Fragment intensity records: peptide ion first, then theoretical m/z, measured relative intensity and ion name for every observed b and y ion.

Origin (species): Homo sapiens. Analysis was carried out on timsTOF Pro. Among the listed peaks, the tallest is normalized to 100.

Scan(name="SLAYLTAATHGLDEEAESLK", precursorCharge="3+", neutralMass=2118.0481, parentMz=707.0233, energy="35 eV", ms2=[(201.123,32,"b2"),(260.197,27,"y2"),(272.160,58,"b3"),(347.229,31,"y3"),(435.224,36,"b4"),(547.309,29,"y5"),(548.308,21,"b5"),(614.296,29,"y11^2"),(664.820,35,"y12^2"),(676.351,23,"y6"),(700.339,36,"y13^2"),(720.393,37,"b7"),(722.359,13,"b14^2"),(735.857,3,"y14^2"),(786.381,75,"y15^2"),(786.881,100,"b15^2"),(805.394,14,"y7"),(842.923,27,"y16^2"),(920.421,21,"y8"),(924.455,53,"y17^2"),(959.973,57,"y18^2"),(1033.505,27,"y9"),(1090.526,20,"y10"),(1227.585,45,"y11"),(1328.633,16,"y12")])

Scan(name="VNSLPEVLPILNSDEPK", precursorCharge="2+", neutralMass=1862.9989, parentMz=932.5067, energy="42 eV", ms2=[(214.119,35,"b2"),(244.166,63,"y2"),(301.151,38,"b3"),(414.235,24,"b4"),(488.235,32,"y4"),(511.287,39,"b5"),(575.267,37,"y5"),(640.330,35,"b6"),(689.310,28,"y6"),(739.398,45,"b7"),(802.394,18,"y7"),(852.483,30,"b8"),(915.478,29,"y8"),(949.535,32,"b9"),(1012.531,100,"y9"),(1062.619,22,"b10"),(1125.615,55,"y10"),(1224.683,16,"y11"),(1353.726,19,"y12"),(1450.779,66,"y13")])

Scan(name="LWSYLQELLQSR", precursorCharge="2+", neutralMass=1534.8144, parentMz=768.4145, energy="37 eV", ms2=[(262.151,100,"y2"),(300.171,53,"b2"),(387.203,53,"b3"),(390.210,61,"y3"),(550.266,56,"b4"),(616.378,37,"y5"),(663.350,53,"b5"),(745.420,44,"y6"),(791.409,35,"b6"),(873.479,73,"y7"),(986.563,35,"y8"),(1033.535,18,"b8"),(1149.626,65,"y9"),(1236.658,39,"y10")])

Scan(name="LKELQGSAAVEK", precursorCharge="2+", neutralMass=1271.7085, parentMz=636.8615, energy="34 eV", ms2=[(242.186,51,"b2"),(276.155,69,"y2"),(371.229,70,"b3"),(375.224,54,"y3"),(446.261,44,"y4"),(484.313,35,"b4"),(517.298,37,"y5"),(604.330,21,"y6"),(661.352,53,"y7"),(756.425,16,"b7"),(789.410,100,"y8"),(827.462,72,"b8"),(898.499,20,"b9"),(902.494,47,"y9"),(997.568,35,"b10"),(1031.537,44,"y10")])

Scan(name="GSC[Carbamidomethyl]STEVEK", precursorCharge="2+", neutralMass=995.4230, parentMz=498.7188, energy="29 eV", ms2=[(276.155,54,"y2"),(375.224,77,"y3"),(504.266,68,"y4"),(605.314,100,"y5"),(692.346,75,"y6"),(852.377,95,"y7")])

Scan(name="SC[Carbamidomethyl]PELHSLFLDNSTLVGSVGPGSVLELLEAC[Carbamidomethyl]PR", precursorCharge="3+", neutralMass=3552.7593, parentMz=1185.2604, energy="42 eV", ms2=[(432.202,55,"y3"),(503.239,41,"y4"),(632.282,55,"y5"),(749.390,100,"y14^2"),(907.443,64,"b16^2"),(987.493,29,"y8"),(1184.577,91,"b10"),(1185.602,72,"y23^2"),(1497.773,36,"y14")])

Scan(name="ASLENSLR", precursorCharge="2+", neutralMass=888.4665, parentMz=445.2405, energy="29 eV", ms2=[(272.160,1,"b3"),(288.203,1,"y2"),(375.235,5,"y3"),(401.203,2,"b4"),(489.278,54,"y4"),(602.278,3,"b6"),(618.321,100,"y5"),(715.362,1,"b7"),(731.405,35,"y6"),(818.437,22,"y7")])

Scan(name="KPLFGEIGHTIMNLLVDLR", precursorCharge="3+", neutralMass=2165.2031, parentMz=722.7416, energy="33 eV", ms2=[(288.203,47,"y2"),(339.239,47,"b3"),(486.307,59,"b4"),(490.272,86,"b9^2"),(540.795,85,"b10^2"),(597.338,56,"b11^2"),(615.382,38,"y5"),(662.858,83,"b12^2"),(662.874,87,"y11^2"),(672.372,66,"b6"),(719.879,67,"b13^2"),(728.466,51,"y6"),(747.927,100,"y13^2"),(785.456,7,"b7"),(832.963,50,"b15^2"),(842.477,47,"b8"),(842.509,40,"y7"),(914.493,58,"y16^2"),(940.011,71,"b17^2"),(973.550,91,"y8"),(979.536,50,"b9"),(996.553,8,"b18^2"),(1019.561,84,"y18^2"),(1086.634,78,"y9"),(1187.682,36,"y10")])

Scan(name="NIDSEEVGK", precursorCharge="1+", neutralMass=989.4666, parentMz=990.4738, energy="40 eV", ms2=[(430.193,100,"b4"),(561.288,89,"y5"),(648.320,97,"y6"),(688.278,68,"b6"),(763.347,50,"y7"),(787.347,96,"b7")])

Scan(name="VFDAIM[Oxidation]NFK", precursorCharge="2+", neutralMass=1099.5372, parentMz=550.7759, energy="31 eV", ms2=[(408.224,87,"y3"),(433.208,83,"b4"),(555.260,77,"y4"),(668.344,100,"y5"),(739.381,70,"y6"),(854.408,56,"y7"),(1001.476,92,"y8")])

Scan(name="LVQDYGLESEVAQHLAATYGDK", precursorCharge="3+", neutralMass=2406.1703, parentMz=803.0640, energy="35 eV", ms2=[(213.160,33,"b2"),(341.218,30,"b3"),(456.245,6,"b4"),(583.272,70,"y5"),(654.309,42,"y6"),(725.346,37,"y7"),(809.889,42,"y15^2"),(838.430,46,"y8"),(894.942,100,"y17^2"),(975.489,45,"y9"),(976.473,59,"y18^2"),(1033.987,64,"y19^2"),(1098.016,41,"y20^2"),(1134.531,31,"b10"),(1174.585,30,"y11")])

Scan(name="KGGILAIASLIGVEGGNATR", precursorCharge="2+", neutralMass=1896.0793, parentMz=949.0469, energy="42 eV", ms2=[(724.472,100,"b8"),(860.422,33,"y9"),(924.588,58,"b10"),(973.506,80,"y10"),(1037.672,38,"b11"),(1173.622,44,"y12"),(1244.659,42,"y13"),(1357.743,6,"y14")])

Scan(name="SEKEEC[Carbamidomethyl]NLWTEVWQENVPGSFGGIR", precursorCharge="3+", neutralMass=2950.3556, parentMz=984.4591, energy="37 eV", ms2=[(402.246,49,"y4"),(445.248,63,"y9^2"),(549.314,70,"y5"),(630.820,89,"y12^2"),(636.346,74,"y6"),(693.368,63,"y7"),(703.798,80,"b11^2"),(723.860,56,"y13^2"),(753.332,74,"b12^2"),(773.394,54,"y14^2"),(790.421,73,"y8"),(877.336,80,"b7"),(889.489,31,"y9"),(974.923,93,"b15^2"),(981.479,100,"y17^2"),(990.420,44,"b8"),(1003.532,34,"y10"),(1031.944,46,"b16^2"),(1081.478,77,"b17^2"),(1132.575,62,"y11"),(1260.633,87,"y12"),(1277.547,8,"b10"),(1446.712,62,"y13")])